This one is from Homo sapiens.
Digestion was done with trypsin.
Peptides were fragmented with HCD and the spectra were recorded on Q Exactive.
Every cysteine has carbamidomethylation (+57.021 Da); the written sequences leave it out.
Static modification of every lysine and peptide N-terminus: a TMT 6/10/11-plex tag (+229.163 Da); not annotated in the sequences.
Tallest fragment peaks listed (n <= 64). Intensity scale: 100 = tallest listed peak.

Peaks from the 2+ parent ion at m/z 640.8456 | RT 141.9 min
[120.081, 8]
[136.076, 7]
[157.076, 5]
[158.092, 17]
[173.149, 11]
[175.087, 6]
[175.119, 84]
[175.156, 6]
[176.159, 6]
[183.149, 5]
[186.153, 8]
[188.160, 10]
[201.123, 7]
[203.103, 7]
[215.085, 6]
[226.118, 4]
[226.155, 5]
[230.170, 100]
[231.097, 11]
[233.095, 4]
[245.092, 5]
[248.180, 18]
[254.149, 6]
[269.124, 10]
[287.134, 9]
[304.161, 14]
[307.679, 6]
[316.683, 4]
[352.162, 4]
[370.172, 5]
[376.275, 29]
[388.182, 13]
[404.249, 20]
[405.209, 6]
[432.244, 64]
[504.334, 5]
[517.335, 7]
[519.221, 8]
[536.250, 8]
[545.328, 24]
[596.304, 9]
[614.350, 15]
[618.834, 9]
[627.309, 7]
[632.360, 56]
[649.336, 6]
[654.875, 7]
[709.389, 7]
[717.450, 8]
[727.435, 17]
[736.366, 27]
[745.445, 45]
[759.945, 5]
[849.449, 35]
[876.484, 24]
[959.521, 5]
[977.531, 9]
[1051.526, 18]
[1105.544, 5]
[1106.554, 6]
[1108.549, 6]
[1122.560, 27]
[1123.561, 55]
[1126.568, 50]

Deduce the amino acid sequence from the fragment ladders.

At charge 2+, a precursor m/z of 640.8456 gives a neutral mass of 1279.677 Da.

y series from the C-terminal end, starting value H2O + H+ (19.018):
y1 175.119: +156.101 = R
y2 304.161: +129.042 = E
y3 405.209: +101.048 = T
y4 536.250: +131.041 = M
y5 649.336: +113.086 = L/I
y6 736.366: +87.030 = S
y7 849.449: +113.083 = L/I
From the final y ion to the whole peptide (MH+): 431.23 = a gap that could be A + M, or D + S, after taking off the terminal +229.16

b series, reading in from the N-terminus, initial value a proton (1.007):
b(n) 432.244: +431.237 = a gap that could be A + M, or D + S, after taking off the terminal +229.16
b(n) 545.328: +113.084 = L/I
b(n) 632.360: +87.032 = S
b(n) 745.445: +113.085 = L/I
b(n) 876.484: +131.039 = M
b(n) 977.531: +101.047 = T
Whole peptide (MH+, less water) minus the last b ion: 285.14 = a gap that could be E + R, or V + W

These steps get as far as {431.237}LSLMTER, leaving the gaps open. Leu and Ile weigh the same, so both are written L.

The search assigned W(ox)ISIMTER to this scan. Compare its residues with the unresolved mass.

Gap 431.237 -> (tmt)-W(ox) (431.237)
Whole peptide: calculated 1279.680 Da, measured 1279.677.

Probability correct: 90%
Peak assignments: 158.092 [y1-NH3], 175.119 [y1], 201.123 [int IS], 203.103 [int TE-CO], 215.085 [int MT-H2O], 230.170 [cleaved tag], 231.097 [int TE], 233.095 [int MT], 287.134 [y2-NH3], 304.161 [y2], 388.182 [y3-NH3], 404.249 [a1], 405.209 [y3], 432.244 [b1], 517.335 [a2], 519.221 [y4-NH3], 536.250 [y4], 545.328 [b2], 614.350 [b3-H2O], 632.360 [b3], 649.336 [y5], 717.450 [a4], 727.435 [b4-H2O], 736.366 [y6], 745.445 [b4], 849.449 [y7], 876.484 [b5], 959.521 [b6-H2O], 977.531 [b6]